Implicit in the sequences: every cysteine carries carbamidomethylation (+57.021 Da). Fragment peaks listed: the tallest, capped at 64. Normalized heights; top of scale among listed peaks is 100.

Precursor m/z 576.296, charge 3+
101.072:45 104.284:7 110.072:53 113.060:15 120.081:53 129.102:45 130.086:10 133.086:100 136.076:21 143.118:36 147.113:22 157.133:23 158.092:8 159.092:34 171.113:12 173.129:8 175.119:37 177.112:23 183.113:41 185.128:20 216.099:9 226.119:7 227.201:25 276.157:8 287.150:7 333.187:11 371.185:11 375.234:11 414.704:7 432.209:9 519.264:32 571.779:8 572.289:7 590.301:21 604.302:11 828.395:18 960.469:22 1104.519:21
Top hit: LAVTTHGSPCLAWASR
Estimated confidence: 0.99
Modified residues: only the fixed ones
Formula: C75H119N23O22S
Calculated monoisotopic mass: 1725.8621 Da
Share of listed intensity explained: 35%
Bonds covered: 8 of 15
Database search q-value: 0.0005
Precursor neutral mass: 1725.866 Da
Order taken from the database: L1-A2, V3-H6, G7-S8, C10-L11, A14-S15
Marked peaks: y1 = 175.119, y3 = 333.187, y4 = 519.264, y5 = 590.301, y7++ = 432.209, y8 = 960.469, y10 = 1104.519, b2 = 185.128, y1-NH3 = 158.092, y5-H2O = 572.289, a2 = 157.133, imm. H = 110.072, imm. W = 159.092

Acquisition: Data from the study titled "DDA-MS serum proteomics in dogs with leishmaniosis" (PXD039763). The sample was taken from Canis lupus familiaris. Sample conditions: material: serum; extract: SCX elution 100 mM NH4HCO3. Enzyme: trypsin. The mass spectrometer was Q Exactive.